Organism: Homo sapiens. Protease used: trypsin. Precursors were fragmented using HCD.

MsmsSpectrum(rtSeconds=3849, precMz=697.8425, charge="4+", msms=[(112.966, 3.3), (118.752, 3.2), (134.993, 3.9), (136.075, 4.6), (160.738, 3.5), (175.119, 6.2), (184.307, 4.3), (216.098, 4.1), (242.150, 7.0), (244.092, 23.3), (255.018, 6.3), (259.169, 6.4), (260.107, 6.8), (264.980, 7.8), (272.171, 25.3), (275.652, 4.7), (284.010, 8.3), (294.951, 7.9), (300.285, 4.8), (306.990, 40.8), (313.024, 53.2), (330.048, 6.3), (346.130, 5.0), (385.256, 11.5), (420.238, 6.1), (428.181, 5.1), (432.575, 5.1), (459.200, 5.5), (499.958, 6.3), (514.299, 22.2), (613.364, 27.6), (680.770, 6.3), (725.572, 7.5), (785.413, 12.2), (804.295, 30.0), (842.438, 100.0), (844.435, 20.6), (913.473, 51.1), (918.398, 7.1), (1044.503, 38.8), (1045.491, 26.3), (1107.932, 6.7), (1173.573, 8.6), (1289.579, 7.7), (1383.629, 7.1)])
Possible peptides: {"(+42.01)-YRLPKNETDESQIQMAGGDVELPR": "probable, 90%"}
Modifications: acetylation on the N-terminus; Molecular formula: C118H190N34O42S; Monoisotopic mass: 2787.3498 Da; Precursor mass error: -3.2 ppm; From protein: Complexin-3 (CPLX3, Q8WVH0); Residues: 80-103; Protein's organism: Homo sapiens
Identified fragments: 842.438 y8; 913.473 y9; 1044.503 y10; 613.364 y5; 272.171 y2; 244.092 int. NE; 514.299 y4; 785.413 y7; 385.256 y3; 242.150 int. QI; 260.107 int. QM; 175.119 y1; 136.075 Y immonium; 216.098 int. SQ